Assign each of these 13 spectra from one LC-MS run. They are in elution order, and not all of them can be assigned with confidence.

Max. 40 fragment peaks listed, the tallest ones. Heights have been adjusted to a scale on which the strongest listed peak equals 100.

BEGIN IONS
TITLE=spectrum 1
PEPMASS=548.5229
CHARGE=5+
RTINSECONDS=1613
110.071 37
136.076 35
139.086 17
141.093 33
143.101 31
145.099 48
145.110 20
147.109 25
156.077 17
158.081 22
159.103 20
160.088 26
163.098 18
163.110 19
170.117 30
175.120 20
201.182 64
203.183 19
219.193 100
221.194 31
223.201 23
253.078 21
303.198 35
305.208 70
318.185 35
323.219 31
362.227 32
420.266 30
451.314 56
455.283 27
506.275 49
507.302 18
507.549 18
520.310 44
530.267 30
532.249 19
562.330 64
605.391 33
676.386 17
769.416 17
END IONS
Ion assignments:
136.076: immonium Y
303.198: y3^2
451.314: y1
455.283: b3^2
562.330: b5^2
605.391: y3
676.386: b7^2
769.416: b9^2
Suggested sequence: [iTRAQ8plex]-GK[iTRAQ8plex]DVDVEGEYK[iTRAQ8plex]PGK[iTRAQ8plex] with an M+1 precursor
Posterior probability: 0.80
Not ruled out: -

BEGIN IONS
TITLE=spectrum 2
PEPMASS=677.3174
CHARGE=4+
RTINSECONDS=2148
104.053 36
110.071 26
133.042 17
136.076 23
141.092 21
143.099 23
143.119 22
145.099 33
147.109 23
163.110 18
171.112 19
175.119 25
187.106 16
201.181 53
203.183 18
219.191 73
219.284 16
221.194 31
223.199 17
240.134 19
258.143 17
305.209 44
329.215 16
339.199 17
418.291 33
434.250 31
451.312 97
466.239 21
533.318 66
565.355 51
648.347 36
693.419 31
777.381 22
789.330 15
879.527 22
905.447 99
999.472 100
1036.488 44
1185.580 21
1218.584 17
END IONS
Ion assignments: no ion series assigned
Suggested sequence: unassigned

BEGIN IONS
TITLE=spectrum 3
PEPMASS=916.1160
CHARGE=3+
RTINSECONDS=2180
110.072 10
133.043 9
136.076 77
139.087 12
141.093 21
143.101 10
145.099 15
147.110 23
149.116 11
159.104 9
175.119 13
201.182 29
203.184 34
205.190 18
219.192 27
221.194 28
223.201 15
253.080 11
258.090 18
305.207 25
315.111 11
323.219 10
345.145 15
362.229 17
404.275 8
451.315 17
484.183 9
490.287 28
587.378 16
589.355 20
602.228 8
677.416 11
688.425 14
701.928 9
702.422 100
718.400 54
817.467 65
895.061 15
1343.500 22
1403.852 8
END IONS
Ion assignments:
133.043: immonium C(cam)
136.076: immonium Y
258.090: internal PC[Carbamidomethyl]
315.111: internal GPC[Carbamidomethyl]
345.145: y2
362.229: b1
484.183: internal PPC[Carbamidomethyl]E
490.287: b2
587.378: internal PGK[iTRAQ8plex]
589.355: b3
602.228: y4
702.422: b8^2
718.400: b4
817.467: b5
1343.500: y12
1403.852: b8
Suggested sequence: [iTRAQ8plex]-GQVEVPGK[iTRAQ8plex]PPC[Carbamidomethyl]EGGSGPC[Carbamidomethyl]YY
Posterior probability: 0.90
Not ruled out: -
Intensity explained: 55%
Bonds covered: 8 of 19
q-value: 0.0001

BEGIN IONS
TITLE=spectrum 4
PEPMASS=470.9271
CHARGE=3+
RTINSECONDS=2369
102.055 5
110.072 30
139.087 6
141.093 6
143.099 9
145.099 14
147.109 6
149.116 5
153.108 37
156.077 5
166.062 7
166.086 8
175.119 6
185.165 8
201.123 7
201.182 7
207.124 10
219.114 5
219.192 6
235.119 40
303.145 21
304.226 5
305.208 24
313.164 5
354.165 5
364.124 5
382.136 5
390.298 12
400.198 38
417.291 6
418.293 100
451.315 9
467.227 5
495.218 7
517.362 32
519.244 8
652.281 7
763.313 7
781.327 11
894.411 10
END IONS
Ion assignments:
102.055: immonium E
110.072: immonium H
166.086: y1
207.124: internal HP-28
235.119: internal HP
303.145: y2
364.124: internal EDH-18
382.136: internal EDH
390.298: a1
400.198: y3
418.293: b1
495.218: internal LEDH
517.362: b2
519.244: y4-18
652.281: y5
763.313: y6-18
781.327: y6
894.411: y7
Suggested sequence: [iTRAQ8plex]-IVLEDHPHF
Posterior probability: 0.99
Not ruled out: -
Intensity explained: 65%
Bonds covered: 7 of 8
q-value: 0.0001

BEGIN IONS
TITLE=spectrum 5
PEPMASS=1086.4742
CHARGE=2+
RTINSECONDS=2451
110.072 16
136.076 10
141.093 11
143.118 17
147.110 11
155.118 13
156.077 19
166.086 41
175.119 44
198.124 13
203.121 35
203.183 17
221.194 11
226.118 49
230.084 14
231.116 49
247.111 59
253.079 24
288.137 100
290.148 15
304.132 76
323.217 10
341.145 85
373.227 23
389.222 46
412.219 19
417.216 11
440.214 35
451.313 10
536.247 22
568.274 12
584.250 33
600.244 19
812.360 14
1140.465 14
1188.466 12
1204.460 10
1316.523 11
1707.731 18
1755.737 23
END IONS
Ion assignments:
136.076: immonium Y
175.119: y1
247.111: b2
290.148: y2
304.132: b3
341.145: internal PQD
389.222: a4
417.216: b4
440.214: internal PQDV
568.274: internal PQDVQ
584.250: y4
812.360: y6
1188.466: y9
1316.523: y10
1755.737: y14
Suggested sequence: VM[Oxidation]GIPQDVQTC[Carbamidomethyl]DIDYMDR
Posterior probability: 0.75
Not ruled out: -

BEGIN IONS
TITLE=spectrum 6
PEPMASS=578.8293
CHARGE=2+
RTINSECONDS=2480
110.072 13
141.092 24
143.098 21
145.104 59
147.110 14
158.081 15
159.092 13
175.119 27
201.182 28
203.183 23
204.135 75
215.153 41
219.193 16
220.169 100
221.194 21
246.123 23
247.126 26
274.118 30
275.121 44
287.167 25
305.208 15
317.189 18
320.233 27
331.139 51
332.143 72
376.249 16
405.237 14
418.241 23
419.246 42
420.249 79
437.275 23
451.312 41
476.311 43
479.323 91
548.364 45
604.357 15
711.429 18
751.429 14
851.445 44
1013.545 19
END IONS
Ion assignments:
175.119: y1
376.249: b1
604.357: b3
751.429: b4
Suggested sequence: [iTRAQ8plex]-AVEFVMR with an M+1 precursor
Posterior probability: 0.40
Not ruled out: -

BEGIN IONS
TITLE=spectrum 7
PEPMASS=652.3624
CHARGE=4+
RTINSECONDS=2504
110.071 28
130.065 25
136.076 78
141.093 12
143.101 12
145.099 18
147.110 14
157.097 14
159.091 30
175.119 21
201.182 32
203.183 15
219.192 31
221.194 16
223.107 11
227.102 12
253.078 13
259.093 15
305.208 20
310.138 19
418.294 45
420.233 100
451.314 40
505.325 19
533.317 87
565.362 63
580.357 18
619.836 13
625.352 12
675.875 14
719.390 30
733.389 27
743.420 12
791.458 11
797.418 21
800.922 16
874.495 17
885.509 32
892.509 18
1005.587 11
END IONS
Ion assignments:
110.071: immonium H
136.076: immonium Y
157.097: internal GV
227.102: internal PE
418.294: b1
451.314: y1
505.325: y2-17
565.362: b2
625.352: y9^2
675.875: y10^2
719.390: y11^2
791.458: b4
800.922: y12^2
874.495: b5-18
885.509: y5
892.509: b5
1005.587: b6
Suggested sequence: [iTRAQ8plex]-LFPETLYSTAGVHPHEAK[iTRAQ8plex] with an M+1 precursor
Posterior probability: 0.98
Not ruled out: -
Intensity explained: 44%
Bonds covered: 10 of 17
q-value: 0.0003

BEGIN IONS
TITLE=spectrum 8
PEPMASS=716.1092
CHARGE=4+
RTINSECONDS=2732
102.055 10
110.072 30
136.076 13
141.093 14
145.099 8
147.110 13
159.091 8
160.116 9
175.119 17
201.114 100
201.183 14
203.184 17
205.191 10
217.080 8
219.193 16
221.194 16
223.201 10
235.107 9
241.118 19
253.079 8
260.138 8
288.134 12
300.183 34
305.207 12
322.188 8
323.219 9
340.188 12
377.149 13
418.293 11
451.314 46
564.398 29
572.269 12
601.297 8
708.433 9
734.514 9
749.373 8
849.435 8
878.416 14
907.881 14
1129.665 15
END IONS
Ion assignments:
102.055: immonium E
110.072: immonium H
136.076: immonium Y
159.091: immonium W
451.314: y1
564.398: y2
572.269: b6^2
734.514: y4
749.373: b3
878.416: b4
907.881: b12^2
Suggested sequence: [iTRAQ8plex]-WEEEHQYGNAEDIAEGIIK[iTRAQ8plex] with a sodium ion in place of a proton (+21.982 Da); the site is not settled
Posterior probability: 0.40
Not ruled out: -

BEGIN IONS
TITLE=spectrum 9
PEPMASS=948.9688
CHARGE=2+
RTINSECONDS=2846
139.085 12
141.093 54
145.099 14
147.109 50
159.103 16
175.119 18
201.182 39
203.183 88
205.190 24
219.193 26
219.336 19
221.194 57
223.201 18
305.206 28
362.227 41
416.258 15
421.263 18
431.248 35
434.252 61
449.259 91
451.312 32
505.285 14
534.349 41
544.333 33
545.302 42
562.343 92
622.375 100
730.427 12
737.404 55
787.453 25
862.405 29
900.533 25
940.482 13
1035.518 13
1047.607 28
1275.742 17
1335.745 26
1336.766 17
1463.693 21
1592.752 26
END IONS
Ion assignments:
175.119: y1
416.258: y4
434.252: b1
505.285: b2
545.302: y5
862.405: y8
1035.518: b7
1463.693: y14
Suggested sequence: [iTRAQ8plex]-EASTLNDMADELAGR
Posterior probability: 0.85
Not ruled out: -
Intensity explained: 15%
Bonds covered: 6 of 14
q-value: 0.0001

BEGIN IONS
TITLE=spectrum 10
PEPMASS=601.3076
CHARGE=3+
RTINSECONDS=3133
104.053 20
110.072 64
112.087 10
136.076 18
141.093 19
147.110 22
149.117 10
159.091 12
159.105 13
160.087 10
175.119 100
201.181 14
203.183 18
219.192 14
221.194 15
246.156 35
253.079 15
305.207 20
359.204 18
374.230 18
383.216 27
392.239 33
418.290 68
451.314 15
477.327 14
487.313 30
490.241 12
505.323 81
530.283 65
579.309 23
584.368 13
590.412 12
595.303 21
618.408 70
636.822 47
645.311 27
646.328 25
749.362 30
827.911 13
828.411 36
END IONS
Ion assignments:
104.053: immonium M
110.072: immonium H
112.087: immonium R-17
175.119: y1
246.156: y2
383.216: y3
477.327: a2
487.313: b2-18
505.323: b2
530.283: y4
590.412: a3
595.303: prec-18^3
618.408: b3
645.311: y5
Suggested sequence: [iTRAQ8plex]-SLIISAMDDFHAR, carrying a sodium ion in place of a proton (+21.982 Da) at an undetermined site
Posterior probability: 0.90
Not ruled out: -

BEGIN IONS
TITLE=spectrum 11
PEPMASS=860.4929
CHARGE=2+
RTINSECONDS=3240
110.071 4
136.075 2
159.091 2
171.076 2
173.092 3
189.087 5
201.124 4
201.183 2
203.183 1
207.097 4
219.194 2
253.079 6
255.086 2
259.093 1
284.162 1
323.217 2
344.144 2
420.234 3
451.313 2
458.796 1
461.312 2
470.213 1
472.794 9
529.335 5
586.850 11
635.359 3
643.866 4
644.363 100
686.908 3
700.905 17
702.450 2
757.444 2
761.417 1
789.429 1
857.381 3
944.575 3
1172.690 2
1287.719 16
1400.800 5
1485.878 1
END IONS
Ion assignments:
189.087: y2-18
201.124: internal IS
207.097: y2
344.144: internal LDD
461.312: b1
529.335: b6^2
586.850: b7^2
635.359: b8-18^2
644.363: b8^2
700.905: b9^2
702.450: b3
757.444: b10^2
944.575: b5
1172.690: b7
1287.719: b8
1400.800: b9
Suggested sequence: [iTRAQ8plex]-RLQIELDDLIST
Posterior probability: 0.99
Not ruled out: -
Intensity explained: 75%
Bonds covered: 8 of 11
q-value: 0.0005

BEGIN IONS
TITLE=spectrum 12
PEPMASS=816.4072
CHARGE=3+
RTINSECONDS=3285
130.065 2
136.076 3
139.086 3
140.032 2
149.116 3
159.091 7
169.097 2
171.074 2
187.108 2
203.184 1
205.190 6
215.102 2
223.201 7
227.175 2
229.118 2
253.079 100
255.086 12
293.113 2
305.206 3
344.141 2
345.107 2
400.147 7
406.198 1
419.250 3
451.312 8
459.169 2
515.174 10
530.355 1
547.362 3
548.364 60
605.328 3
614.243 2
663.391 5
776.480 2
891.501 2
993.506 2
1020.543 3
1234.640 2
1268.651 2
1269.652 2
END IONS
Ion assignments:
136.076: immonium Y
159.091: immonium W
419.250: b1
605.328: b2
993.506: b6
1268.651: y12
1269.652: y12 M+1
Suggested sequence: [iTRAQ8plex]-NWPYGAWPAS[Dehydrated]GEIDILESR
Posterior probability: 0.10
Not ruled out: [iTRAQ8plex]-NWPYGAWPASGEIDILES[Dehydrated]R (prob. 0.10); [iTRAQ8plex]-NWPYGAWPASGEID[Dehydrated]ILESR (prob. 0.05)

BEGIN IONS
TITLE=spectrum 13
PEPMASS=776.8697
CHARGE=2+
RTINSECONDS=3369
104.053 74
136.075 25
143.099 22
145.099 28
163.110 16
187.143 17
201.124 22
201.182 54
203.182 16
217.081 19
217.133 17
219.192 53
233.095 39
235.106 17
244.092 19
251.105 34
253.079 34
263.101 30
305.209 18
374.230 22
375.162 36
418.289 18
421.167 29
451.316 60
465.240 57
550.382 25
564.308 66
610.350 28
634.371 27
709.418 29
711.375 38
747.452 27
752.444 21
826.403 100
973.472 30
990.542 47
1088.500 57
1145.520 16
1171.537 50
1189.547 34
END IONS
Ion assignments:
104.053: immonium M
217.081: internal DT
233.095: y2-18
235.106: internal FD-28
251.105: y2
263.101: internal FD
305.209: intact tag
465.240: b1
564.308: b2
711.375: b3
826.403: b4
973.472: b5
1088.500: b6
1171.537: b7-18
1189.547: b7
Suggested sequence: [iTRAQ8plex]-C[Carbamidomethyl]VFDFDTLMT
Posterior probability: 0.99
Not ruled out: -
Intensity explained: 48%
Bonds covered: 8 of 9
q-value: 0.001

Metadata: Sample species: Penaeus vannamei. Recorded for this sample: material: hepatopancreas; treatment: white spot syndrome virus infection; time: 12 h post infection. enzyme=trypsin. Which instrument? Q Exactive HF.